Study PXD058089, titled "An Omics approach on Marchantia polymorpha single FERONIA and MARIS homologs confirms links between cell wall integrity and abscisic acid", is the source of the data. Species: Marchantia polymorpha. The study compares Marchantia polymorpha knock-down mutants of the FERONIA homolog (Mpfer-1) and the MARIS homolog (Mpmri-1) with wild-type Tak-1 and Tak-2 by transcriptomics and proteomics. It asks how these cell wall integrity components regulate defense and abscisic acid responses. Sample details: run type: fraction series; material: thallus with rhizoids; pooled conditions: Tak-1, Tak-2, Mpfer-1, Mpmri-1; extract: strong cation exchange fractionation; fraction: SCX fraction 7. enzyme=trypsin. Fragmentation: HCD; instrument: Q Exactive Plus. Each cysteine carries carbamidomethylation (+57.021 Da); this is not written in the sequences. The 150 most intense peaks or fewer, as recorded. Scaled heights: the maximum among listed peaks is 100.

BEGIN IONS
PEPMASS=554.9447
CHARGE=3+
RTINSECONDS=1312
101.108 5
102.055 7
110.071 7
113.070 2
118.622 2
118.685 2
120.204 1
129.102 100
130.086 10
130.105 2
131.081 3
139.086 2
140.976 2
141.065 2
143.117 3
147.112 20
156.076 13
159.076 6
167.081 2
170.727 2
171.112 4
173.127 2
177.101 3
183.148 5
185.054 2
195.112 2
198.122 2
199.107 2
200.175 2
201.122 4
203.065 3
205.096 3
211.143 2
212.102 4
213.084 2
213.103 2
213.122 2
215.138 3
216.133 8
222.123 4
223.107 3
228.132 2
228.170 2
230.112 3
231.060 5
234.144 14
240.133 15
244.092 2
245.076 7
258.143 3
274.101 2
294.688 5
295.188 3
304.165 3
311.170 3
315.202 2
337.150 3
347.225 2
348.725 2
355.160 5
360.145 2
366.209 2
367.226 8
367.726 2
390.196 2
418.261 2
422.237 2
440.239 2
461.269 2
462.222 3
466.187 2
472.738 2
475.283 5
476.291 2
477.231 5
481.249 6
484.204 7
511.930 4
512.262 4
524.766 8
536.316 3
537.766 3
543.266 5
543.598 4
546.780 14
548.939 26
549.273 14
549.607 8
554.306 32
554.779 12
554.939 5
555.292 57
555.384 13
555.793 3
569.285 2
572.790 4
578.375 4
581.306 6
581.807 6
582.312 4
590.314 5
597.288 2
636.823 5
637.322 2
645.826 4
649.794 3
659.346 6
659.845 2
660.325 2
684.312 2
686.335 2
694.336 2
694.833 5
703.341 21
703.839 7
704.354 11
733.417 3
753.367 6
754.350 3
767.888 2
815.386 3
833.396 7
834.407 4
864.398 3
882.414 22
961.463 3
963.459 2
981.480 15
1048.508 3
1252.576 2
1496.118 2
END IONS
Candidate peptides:
1. EKDELSKENENLSK: 99%
Formula: C68H115N19O29
Mass error: +0.9 ppm
Intensity explained: 48%
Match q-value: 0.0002
Measured neutral mass: 1661.812 Da
Stretches of unproven order: none
Peaks accounted for: K immonium at 101.108, a1 at 102.055, y1-H2O at 129.102, y1-NH3 at 130.086, y1-H2O+i at 130.105, y1 at 147.112, y2-H2O at 216.133, y2 at 234.144, b2-H2O at 240.133, b2 at 258.143, y3 at 347.225, b3-H2O at 355.160, y4 at 461.269, y8-NH3²⁺ at 472.738, y8²⁺ at 481.249, b4-H2O at 484.204, y13³⁺ at 511.930, y13³⁺+i at 512.262, y9²⁺ at 524.766, prec-H2O³⁺ at 548.939, prec-H2O³⁺+i at 549.273, prec-H2O³⁺+2i at 549.607, prec³⁺ at 554.939, y10-NH3²⁺ at 572.790, y10²⁺ at 581.306, y10²⁺+i at 581.807, y10²⁺+2i at 582.312, y5 at 590.314, b5-H2O at 597.288, y11-H2O²⁺ at 636.823, y11-H2O²⁺+i at 637.322, y11²⁺ at 645.826, b11-H2O²⁺ at 649.794, b6-H2O at 684.312, y12-H2O²⁺ at 694.336, y12-NH3²⁺ at 694.833, y12²⁺ at 703.341, y12²⁺+i at 703.839, y6 at 704.354, y7-H2O at 815.386, y7 at 833.396, y7+i at 834.407
Probably mixed in: KVEYLSGGEK/2 at m/z 555.29, with b2 at 228.170, y4 at 390.196, y5 at 477.231, y8 at 882.414, y9 at 981.480